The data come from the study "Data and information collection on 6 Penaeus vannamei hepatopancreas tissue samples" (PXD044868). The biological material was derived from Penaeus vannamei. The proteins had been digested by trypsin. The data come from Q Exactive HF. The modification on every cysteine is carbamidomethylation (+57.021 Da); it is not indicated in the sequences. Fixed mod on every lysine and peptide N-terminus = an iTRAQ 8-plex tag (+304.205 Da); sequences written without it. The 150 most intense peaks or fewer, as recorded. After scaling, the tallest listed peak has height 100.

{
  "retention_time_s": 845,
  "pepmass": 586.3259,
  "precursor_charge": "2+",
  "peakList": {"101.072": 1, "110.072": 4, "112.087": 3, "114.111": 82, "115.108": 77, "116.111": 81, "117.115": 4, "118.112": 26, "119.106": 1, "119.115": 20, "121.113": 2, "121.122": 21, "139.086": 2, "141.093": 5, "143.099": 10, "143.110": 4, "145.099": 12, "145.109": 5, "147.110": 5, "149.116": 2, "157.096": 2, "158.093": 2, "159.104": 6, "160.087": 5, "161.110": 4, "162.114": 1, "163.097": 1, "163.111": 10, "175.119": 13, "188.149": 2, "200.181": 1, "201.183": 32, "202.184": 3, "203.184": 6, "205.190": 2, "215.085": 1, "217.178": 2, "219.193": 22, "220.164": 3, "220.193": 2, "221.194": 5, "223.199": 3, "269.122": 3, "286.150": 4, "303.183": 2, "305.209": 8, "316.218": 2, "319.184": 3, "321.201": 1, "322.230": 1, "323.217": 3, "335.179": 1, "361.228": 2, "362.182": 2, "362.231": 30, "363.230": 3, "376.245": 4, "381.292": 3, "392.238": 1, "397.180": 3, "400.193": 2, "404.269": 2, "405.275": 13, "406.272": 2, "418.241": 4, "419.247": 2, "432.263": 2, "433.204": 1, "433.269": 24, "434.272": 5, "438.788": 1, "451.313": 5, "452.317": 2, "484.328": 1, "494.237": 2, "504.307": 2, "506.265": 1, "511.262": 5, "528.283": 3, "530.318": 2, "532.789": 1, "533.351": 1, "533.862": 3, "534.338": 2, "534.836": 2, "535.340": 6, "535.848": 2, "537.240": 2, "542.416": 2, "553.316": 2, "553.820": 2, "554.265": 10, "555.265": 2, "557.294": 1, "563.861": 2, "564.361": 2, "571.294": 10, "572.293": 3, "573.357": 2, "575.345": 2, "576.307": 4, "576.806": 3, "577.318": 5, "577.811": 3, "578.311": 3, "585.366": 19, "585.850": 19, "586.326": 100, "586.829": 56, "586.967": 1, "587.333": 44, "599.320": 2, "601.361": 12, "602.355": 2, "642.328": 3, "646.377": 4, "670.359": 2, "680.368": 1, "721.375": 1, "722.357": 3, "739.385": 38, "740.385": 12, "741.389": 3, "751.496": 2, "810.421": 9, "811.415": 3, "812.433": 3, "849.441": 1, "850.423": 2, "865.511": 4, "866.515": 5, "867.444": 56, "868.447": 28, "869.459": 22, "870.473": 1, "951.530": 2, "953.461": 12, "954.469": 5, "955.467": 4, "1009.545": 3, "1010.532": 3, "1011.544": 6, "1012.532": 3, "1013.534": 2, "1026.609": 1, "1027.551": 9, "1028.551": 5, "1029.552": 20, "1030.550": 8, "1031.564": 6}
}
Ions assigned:
101.072: Imm-Q
112.087: Imm-R-NH3
114.111: tag reporter
115.108: tag reporter
116.111: tag reporter
117.115: tag reporter
118.112: tag reporter
119.106: tag reporter
119.115: tag reporter
121.113: tag reporter
121.122: tag reporter
158.093: y1-NH3+
175.119: y1+
269.122: internal PGN
286.150: y5++
362.231: b1+
397.180: internal PGNQ
400.193: y3-NH3+
405.275: a2+
433.269: b2+
434.272: b2+ isotope
530.318: b3+
554.265: y5-NH3+
555.265: y5-NH3+ isotope
571.294: y5+
572.293: y5+ isotope
577.318: prec-H2O++
586.326: prec++
586.829: prec++ isotope
587.333: prec++ 2nd isotope
601.361: b4+
642.328: y6+
722.357: y7-NH3+
739.385: y7+
740.385: y7+ isotope
741.389: y7+ 2nd isotope
810.421: y8+
Sequence: GAPAPGNQR
P(correct): 0.99
Modifications: only the fixed ones
Elemental formula: C42[13C]7H82N17[15N]O15
Matched intensity: 57%
Bond coverage: 5 of 8
Source protein: Putative cysteine proteinase (C7M84_013855, A0A3R7QHX6)
Residues: 405-413
Species: Penaeus vannamei
Order not fixed by the main ion series: P5-Q8